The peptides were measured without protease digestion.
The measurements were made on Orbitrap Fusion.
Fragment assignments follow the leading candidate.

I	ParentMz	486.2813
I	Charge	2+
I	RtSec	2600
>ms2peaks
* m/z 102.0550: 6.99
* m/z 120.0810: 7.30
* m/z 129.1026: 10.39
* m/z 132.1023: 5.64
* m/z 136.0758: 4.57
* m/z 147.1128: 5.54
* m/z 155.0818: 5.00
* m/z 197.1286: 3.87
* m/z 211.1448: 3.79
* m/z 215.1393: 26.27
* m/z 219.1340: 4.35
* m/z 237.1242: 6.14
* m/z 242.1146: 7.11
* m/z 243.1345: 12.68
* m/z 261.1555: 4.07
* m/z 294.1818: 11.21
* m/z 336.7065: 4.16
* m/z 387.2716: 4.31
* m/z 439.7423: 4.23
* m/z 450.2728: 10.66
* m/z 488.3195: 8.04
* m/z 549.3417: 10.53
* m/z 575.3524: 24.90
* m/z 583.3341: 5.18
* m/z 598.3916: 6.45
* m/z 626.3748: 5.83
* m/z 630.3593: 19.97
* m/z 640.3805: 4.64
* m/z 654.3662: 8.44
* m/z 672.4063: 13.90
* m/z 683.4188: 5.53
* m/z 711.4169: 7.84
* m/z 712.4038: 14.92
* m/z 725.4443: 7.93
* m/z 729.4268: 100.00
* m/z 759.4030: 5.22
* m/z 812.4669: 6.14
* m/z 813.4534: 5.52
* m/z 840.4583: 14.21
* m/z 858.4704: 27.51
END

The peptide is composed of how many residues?
It has 9 residues.

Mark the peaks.
387.2716: y3 +LRV | 488.3195: y4 +T | 575.3524: y5 +S | 672.4063: y6 +P | 336.7065: y6^2 | 729.4268: y7 +G | 858.4704: y8 +E | 243.1345: b2 +LE | 711.4169: y7-H2O | 712.4038: y7-NH3 | 840.4583: y8-H2O | 215.1393: a2 | 155.0818: int GP | 242.1146: int GPS | 102.0550: Imm-E

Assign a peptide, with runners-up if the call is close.
LEGPSTLRV (high, 99%)

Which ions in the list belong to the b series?
b2.

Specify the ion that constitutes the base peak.
The m/z 729.4268 peak is y7, meaning the last 7 residues (GPSTLRV), charge 1+.